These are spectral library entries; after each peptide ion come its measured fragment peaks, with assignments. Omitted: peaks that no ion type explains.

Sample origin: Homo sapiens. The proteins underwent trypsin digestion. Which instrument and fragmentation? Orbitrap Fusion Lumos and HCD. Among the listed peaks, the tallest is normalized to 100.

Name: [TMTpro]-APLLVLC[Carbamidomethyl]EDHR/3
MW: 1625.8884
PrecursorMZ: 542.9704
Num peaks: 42
110.071 2 imm H
175.119 16 y1
183.149 1 PL-CO internal
185.165 6 LV-CO internal
211.144 1 PL internal
213.160 2 LV internal
274.122 2 LC[Carbamidomethyl] internal
294.167 3 y2-H2O
295.151 3 y2-NH3
305.214 2 whole tag
312.178 73 y2
324.228 2 PLL internal
348.256 4 a1
350.129 2 y5-NH3^2
358.643 8 y5^2
376.252 63 b1
405.107 2 C[Carbamidomethyl]ED internal
409.195 1 y3-H2O
410.178 2 y3-NH3
415.185 7 y6^2
427.205 4 y3
464.719 2 y7^2
473.305 4 b2
518.191 1 LC[Carbamidomethyl]ED internal
556.247 10 y4
558.394 12 a3
586.389 100 b3
671.478 8 a4
698.268 2 y5-H2O
699.251 3 y5-NH3
699.473 75 b4
716.278 49 y5
770.548 1 a5
798.541 19 b5
811.350 3 y6-H2O
812.336 4 y6-NH3
829.362 55 y6
911.407 2 y7-NH3
911.623 2 b6
928.430 31 y7
1041.513 9 y8
1251.648 2 y10
Estimated probability: 99%

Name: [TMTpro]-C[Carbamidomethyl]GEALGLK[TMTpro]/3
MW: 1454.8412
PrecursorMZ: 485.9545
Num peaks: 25
143.118 11 LG-CO internal
157.134 3 AL-CO internal
171.113 3 LG internal
185.129 1 AL internal
187.072 7 GE internal
242.150 2 ALG internal
258.109 1 GEA internal
282.706 3 y2^2
305.215 6 whole tag
437.251 2 a1
451.321 93 y1
465.246 18 b1
522.268 17 b2
564.405 21 y2
603.416 1 y3-H2O
621.426 64 y3
623.315 10 a3
651.310 87 b3
694.352 14 a4
704.337 4 b4-H2O
722.347 100 b4
734.510 5 y4
807.436 3 a5
835.431 10 b5
892.452 24 b6
Estimated probability: 99%

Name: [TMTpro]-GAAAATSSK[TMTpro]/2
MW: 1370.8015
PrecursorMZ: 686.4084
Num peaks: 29
305.215 28 whole tag
362.237 35 b1
405.279 16 a2
433.274 60 b2
451.321 45 y1
476.316 13 a3
504.311 86 b3
538.353 47 y2
547.354 10 a4
575.348 100 b4
618.391 8 a5
625.385 69 y3
646.386 91 b5
677.404 40 p-H2O^2
708.423 5 y4-H2O
719.439 7 a6
726.433 84 y4
729.423 8 b6-H2O
747.433 64 b6
779.459 4 y5-H2O
797.470 76 y5
806.470 5 a7
816.454 17 b7-H2O
834.465 34 b7
868.507 65 y6
903.486 16 b8-H2O
921.497 27 b8
939.543 45 y7
1010.581 27 y8
Estimated probability: 99%

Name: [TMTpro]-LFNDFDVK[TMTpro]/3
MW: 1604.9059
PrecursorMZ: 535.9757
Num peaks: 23
120.081 89 imm F
230.077 4 ND internal
235.107 9 DF-CO internal
262.118 4 FN internal
263.102 10 DF internal
275.697 2 y2^2
305.214 12 whole tag
377.145 7 FND internal
378.130 3 DFD internal
390.303 11 a1
418.298 62 b1
451.320 100 y1
550.388 36 y2
565.366 33 b2
647.403 3 y3-H2O
665.415 36 y3
679.410 14 b3
777.410 5 b4-NH3
794.437 77 b4
812.481 4 y4
924.484 2 b5-NH3
1039.503 3 b6-NH3
1056.532 24 b6
Estimated probability: 99%

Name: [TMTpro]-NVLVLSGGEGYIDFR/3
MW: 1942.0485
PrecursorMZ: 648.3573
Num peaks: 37
120.081 3 imm F
136.076 4 imm Y
145.061 2 SG internal
159.076 2 GE-CO internal
173.128 3 LS-CO internal
175.119 10 y1
187.071 4 GE internal
201.123 2 LS internal
202.082 3 SGG internal
244.093 4 GGE internal
305.161 4 y2-NH3
305.214 3 whole tag
322.187 74 y2
331.125 3 SGGE internal
419.258 18 b1
420.187 3 y3-NH3
437.214 10 y3
490.333 9 a2
518.326 80 b2
550.299 7 y4
603.415 6 a3
631.410 100 b3
702.483 6 a4
713.362 8 y5
730.478 90 b4
770.383 42 y6
843.562 12 b5
899.425 9 y7
956.446 24 y8
995.460 2 y9-H2O
1013.468 46 y9
1082.488 5 y10-H2O
1100.500 58 y10
1195.577 2 y11-H2O
1213.584 19 y11
1230.707 2 b10
1312.651 4 y12
Estimated probability: 99%

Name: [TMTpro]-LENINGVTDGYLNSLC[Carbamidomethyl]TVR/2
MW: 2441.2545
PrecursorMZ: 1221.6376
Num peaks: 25
175.119 12 y1
305.214 11 whole tag
390.303 11 a1
418.298 31 b1
519.347 4 a2
535.266 6 y4
547.342 24 b2
648.352 5 y5
661.384 33 b3
746.474 7 a4
774.468 22 b4
888.510 12 b5
945.532 10 b6
1044.599 17 b7
1182.592 100 y10
1212.627 6 p-H2O^2
1213.122 21 p-NH3^2
1260.674 20 b9
1297.619 12 y11
1398.667 21 y12
1480.756 7 b11
1554.757 14 y14
1668.799 22 y15
1781.871 8 y16
1895.928 8 y17
Estimated probability: 99%